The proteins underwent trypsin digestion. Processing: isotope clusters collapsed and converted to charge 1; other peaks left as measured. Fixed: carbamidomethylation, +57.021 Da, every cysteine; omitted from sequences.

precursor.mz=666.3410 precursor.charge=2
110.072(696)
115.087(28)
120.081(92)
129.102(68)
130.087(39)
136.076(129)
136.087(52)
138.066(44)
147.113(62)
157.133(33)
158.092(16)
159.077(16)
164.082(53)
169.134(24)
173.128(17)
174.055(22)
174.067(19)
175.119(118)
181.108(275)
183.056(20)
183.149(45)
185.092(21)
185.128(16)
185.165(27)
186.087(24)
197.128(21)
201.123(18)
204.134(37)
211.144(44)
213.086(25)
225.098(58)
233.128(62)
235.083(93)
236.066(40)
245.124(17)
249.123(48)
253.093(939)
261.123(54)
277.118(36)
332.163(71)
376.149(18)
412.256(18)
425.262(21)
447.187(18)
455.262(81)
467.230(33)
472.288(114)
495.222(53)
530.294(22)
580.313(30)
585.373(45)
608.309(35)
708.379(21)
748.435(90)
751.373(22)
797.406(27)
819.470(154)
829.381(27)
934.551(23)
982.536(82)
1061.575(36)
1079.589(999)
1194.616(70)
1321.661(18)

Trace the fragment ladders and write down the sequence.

At charge 2+, a precursor m/z of 666.3410 gives a neutral mass of 1330.667 Da.

The y series goes from the C-terminus, and its starting value is water plus a proton (19.018):
y1 175.119: +156.101 = R
y 472.288: +297.169 = an open gap
y 585.373: +113.085 = L/I
y 748.435: +163.062 = Y
y 819.470: +71.035 = A
y 982.536: +163.066 = Y
y 1079.589: +97.053 = P
y 1194.616: +115.027 = D
Taking the last y ion from MH+ leaves 137.06 = H

That gives HDPYAYL[297.169]R; these steps do not settle the rest. Any L could be I.

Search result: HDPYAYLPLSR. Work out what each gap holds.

The gap of 297.169 is PLS, calculated 297.169.
Peptide mass: 1330.667 Da (calculated).

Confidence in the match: 0.99
Annotated peaks:
* 110.072 = H immonium
* 136.076 = Y immonium
* 158.092 = y1-NH3
* 173.128 = int. LS-CO
* 175.119 = y1
* 183.149 = int. LP-CO
* 185.092 = int. DP-CO
* 201.123 = int. LS
* 211.144 = int. LP
* 213.086 = int. DP
* 225.098 = a2
* 233.128 = int. PY-CO
* 235.083 = b2-H2O
* 245.124 = y2-NH3
* 253.093 = b2
* 261.123 = int. PY
* 332.163 = int. PYA
* 376.149 = int. DPY
* 447.187 = int. DPYA
* 455.262 = y4-NH3
* 472.288 = y4
* 495.222 = int. PYAY
* 585.373 = y5
* 608.309 = int. PYAYL
* 748.435 = y6
* 819.470 = y7
* 982.536 = y8
* 1061.575 = y9-H2O
* 1079.589 = y9
* 1194.616 = y10